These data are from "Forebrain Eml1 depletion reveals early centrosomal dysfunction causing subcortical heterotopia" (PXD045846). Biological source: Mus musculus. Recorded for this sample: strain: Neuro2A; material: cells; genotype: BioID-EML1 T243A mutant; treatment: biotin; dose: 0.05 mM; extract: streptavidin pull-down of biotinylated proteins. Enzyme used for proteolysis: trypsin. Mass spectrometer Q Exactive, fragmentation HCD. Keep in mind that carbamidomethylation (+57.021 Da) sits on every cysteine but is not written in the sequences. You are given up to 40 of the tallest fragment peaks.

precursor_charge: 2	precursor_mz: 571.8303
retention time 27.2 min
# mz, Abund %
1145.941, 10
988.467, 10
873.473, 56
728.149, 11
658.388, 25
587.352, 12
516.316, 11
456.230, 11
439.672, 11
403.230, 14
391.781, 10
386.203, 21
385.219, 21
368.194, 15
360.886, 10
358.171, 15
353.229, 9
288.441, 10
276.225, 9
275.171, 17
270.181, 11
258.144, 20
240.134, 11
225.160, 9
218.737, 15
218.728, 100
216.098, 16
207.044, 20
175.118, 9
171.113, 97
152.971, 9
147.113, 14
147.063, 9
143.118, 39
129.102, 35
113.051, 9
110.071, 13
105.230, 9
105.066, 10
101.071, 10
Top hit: VAVSQAALQQK (prob. 99%)
Calculated monoisotopic mass: 1141.6455 Da; Bond coverage: 8 of 10; Source protein: Protein WWC2 (Wwc2, Q6NXJ0); Location: 771-781; Protein's organism: Mus musculus; Order not fixed by the main ion series: V1-A2, S4-Q5
Ions assigned:
* 101.071 = Q immonium
* 129.102 = y(1)-H2O
* 143.118 = a(2)
* 147.113 = y(1)
* 171.113 = b(2)
* 216.098 = int. SQ
* 258.144 = y(2)-NH3
* 270.181 = b(3)
* 275.171 = y(2)
* 358.171 = int. SQAA
* 385.219 = y(3)-H2O
* 386.203 = y(3)-NH3
* 403.230 = y(3)
* 516.316 = y(4)
* 587.352 = y(5)
* 658.388 = y(6)
* 873.473 = y(8)